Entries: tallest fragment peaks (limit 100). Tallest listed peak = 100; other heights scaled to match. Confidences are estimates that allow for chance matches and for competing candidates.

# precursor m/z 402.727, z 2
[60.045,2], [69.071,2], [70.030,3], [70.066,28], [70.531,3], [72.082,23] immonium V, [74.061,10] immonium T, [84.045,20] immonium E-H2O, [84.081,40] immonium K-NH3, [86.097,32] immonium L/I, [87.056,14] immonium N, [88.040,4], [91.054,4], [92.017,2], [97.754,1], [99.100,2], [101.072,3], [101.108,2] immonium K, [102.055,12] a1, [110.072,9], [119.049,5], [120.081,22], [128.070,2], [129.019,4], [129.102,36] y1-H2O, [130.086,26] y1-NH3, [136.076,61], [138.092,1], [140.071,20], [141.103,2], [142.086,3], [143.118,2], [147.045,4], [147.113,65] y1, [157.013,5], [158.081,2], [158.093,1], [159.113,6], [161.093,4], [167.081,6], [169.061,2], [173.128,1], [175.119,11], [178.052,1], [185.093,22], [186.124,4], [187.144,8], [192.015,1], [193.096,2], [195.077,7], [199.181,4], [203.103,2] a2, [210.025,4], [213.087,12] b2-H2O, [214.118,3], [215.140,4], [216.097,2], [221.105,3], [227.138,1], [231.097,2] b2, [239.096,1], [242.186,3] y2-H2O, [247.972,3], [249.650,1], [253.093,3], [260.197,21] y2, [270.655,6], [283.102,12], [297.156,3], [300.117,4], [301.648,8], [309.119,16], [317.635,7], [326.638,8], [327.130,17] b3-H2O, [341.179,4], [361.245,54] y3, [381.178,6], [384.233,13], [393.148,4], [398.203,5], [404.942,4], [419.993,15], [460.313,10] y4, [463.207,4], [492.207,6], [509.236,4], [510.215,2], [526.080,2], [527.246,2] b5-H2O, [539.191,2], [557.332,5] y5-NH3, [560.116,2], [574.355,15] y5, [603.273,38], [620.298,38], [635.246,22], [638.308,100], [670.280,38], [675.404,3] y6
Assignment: ETNVTLK
Certainty: 99%
Lower-ranked matches: none
Share of listed intensity explained: 39%
Measured neutral mass: 803.439 Da
Order not fixed by the main ion series: none

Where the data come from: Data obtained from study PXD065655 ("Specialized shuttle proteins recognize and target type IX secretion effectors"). The sample under study is from Flavobacterium johnsoniae. Recorded for this sample: strain: CJ1827 (streptomycin-resistant derivative of ATCC 17061); material: cell lysate; medium: Casitone Yeast Extract (CYE); extract: anti-GFP co-immunoprecipitation after DSSO cross-linking. Digestion of the proteins employed trypsin. Measured on Q Exactive Plus. Fragment m/z values are singly charged equivalents where a charge could be assigned, and as recorded otherwise.